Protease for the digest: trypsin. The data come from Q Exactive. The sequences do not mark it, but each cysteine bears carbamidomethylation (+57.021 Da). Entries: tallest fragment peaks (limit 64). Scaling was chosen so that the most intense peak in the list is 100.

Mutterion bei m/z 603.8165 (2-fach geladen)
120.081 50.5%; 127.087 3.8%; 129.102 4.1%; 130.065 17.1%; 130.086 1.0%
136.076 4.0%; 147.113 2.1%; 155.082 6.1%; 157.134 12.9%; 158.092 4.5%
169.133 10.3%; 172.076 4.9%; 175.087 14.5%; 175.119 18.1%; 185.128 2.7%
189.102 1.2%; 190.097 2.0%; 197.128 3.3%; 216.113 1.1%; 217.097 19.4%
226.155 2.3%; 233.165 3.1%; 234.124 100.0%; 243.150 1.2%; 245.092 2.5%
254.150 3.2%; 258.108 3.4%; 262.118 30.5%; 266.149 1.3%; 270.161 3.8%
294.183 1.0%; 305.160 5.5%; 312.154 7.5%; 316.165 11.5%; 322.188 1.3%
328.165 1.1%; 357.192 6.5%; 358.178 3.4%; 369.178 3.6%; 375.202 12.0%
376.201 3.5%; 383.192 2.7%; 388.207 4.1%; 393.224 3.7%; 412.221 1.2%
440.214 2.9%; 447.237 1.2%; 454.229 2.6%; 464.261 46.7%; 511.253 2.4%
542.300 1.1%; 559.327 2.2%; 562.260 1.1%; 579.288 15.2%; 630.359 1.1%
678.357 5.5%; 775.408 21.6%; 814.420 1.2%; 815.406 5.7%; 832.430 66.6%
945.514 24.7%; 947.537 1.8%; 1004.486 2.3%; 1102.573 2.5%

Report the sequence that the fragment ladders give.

The precursor is at m/z 603.8165, its charge is 2+, and its neutral mass is 1205.618 Da.

y ladder, read from the C-terminal end, beginning with water plus a proton (19.018):
y1 175.119: +156.101 = R
y2 322.188: +147.069 = F
y3 393.224: +71.036 = A
y4 464.261: +71.037 = A
y5 579.288: +115.027 = D
y6 678.357: +99.069 = V
y7 775.408: +97.051 = P
y8 832.430: +57.022 = G
y9 945.514: +113.084 = L/I
Spacing between the final y ion and MH+: 261.11 = maybe F + N; order not shown

b ladder, starting at 1.007 for a proton, read from the N-terminus:
b2 262.118: +261.111 = maybe F + N; order not shown
b3 375.202: +113.084 = L/I

What the steps support is [gap 261.111]LGPVDAAFR; they leave the rest open. L stands for leucine or isoleucine, which have the same mass.

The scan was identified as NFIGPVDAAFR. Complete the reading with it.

261.111 Da is NF, whose residues add up to 261.111.
Peptide mass: 1205.619 Da (calculated).

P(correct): 99%
Peak assignments: 120.081 is F immonium; 127.087 is int. GP-CO; 155.082 is int. GP; 158.092 is y1-NH3; 169.133 is int. PV-CO; 175.119 is y1; 197.128 is int. PV; 234.124 is a2; 245.092 is b2-NH3; 254.150 is int. GPV; 258.108 is int. DAA; 262.118 is b2; 305.160 is y2-NH3; 312.154 is int. PVD; 322.188 is y2; 357.192 is b3-H2O; 358.178 is b3-NH3; 369.178 is int. GPVD; 375.202 is b3; 376.201 is y3-NH3; 383.192 is int. PVDA; 388.207 is y7^2; 393.224 is y3; 447.237 is y4-NH3; 454.229 is int. PVDAA; 464.261 is y4; 562.260 is y5-NH3; 579.288 is y5; 678.357 is y6; 775.408 is y7; 815.406 is y8-NH3; 832.430 is y8; 945.514 is y9